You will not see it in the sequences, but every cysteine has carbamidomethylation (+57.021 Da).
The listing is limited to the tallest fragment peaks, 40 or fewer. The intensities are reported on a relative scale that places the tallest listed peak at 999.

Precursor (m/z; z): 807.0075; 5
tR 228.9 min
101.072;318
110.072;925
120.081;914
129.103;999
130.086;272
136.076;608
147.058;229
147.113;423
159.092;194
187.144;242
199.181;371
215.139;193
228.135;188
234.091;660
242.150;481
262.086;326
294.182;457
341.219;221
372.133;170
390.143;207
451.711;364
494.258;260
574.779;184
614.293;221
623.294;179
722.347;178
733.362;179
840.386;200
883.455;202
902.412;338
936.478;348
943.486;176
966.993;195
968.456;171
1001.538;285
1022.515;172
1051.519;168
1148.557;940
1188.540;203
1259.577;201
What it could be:
1) (carb)-MSQLERNIETIINTFHQYSVKLGHPDTLNQGEFK	90%
Modifications: carbamylation on the N-terminus; Chemical formula: C177H276N50O56S; Mass error: +0.1 ppm; Protein match: Protein S100-A9 (S100A9, P06702); Position in protein: 5-38; Measured neutral mass: 4030.001 Da
Marked peaks:
147.113  y1
294.182  y2
722.347  y6
936.478  y8
1051.519  y9
1148.557  y10
574.779  y10²⁺
966.993  y17²⁺
733.362  y19³⁺
262.086  b2
390.143  b3
902.412  b7
451.711  b7²⁺
623.294  b10²⁺
129.103  y1-H2O
130.086  y1-NH3
1022.515  y18-NH3²⁺
372.133  b3-H2O
614.293  b10-H2O²⁺
147.058  a1
234.091  a2
187.144  internal TI-CO
215.139  internal TI
228.135  internal NI
242.150  internal QL
341.219  internal IIN
101.072  imm Q
110.072  imm H
120.081  imm F
136.076  imm Y

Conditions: Source species: Homo sapiens. Recorded for this sample: material: peripheral blood mononuclear cells; treatment: inflammatory stimulation; extract: cytoplasmic protein fraction; method: Q Exactive, shotgun LC-MS/MS. Protein cleavage by trypsin. For these spectra the fragmentation method was HCD.